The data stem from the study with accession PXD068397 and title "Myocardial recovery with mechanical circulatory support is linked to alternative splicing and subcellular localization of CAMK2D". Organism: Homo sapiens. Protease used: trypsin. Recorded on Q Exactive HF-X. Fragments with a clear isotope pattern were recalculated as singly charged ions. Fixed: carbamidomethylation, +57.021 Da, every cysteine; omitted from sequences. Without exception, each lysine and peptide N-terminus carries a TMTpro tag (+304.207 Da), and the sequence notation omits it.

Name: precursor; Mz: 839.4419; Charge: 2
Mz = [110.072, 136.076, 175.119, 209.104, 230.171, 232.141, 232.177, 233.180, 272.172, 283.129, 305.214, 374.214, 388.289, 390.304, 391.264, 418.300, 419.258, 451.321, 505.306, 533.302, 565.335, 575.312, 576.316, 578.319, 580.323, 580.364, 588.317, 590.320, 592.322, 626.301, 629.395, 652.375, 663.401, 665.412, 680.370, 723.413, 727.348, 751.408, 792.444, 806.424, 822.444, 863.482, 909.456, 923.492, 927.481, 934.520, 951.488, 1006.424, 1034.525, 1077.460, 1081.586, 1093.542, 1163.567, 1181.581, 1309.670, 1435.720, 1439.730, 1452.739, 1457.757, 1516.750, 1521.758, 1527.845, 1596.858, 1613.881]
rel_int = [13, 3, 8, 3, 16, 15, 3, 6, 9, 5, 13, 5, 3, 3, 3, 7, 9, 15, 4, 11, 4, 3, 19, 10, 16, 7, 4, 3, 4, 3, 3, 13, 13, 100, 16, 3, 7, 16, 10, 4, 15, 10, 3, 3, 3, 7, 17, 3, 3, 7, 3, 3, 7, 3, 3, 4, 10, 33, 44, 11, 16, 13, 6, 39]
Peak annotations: 305.214 is tag ion, 391.264 is a1, 419.258 is b1, 451.321 is y1, 505.306 is a2, 533.302 is b2, 580.364 is y2, 652.375 is a3, 663.401 is y3-CH4SO, 680.370 is b3, 723.413 is a4, 751.408 is b4, 792.444 is y4-CH4SO, 822.444 is b5, 863.482 is y5-CH4SO, 923.492 is a6, 927.481 is y5, 934.520 is y6-CH4SO, 951.488 is b6, 1034.525 is b7-CH4SO, 1081.586 is y7-CH4SO, 1163.567 is b8-CH4SO
Putative peptide: NNFAAEM(+15.99)EK
Match probability: 0.99
PTMs: oxidation on M7 | Matched intensity: 30% | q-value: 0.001 | Observed mass: 1676.869 Da | Stretches of unproven order: none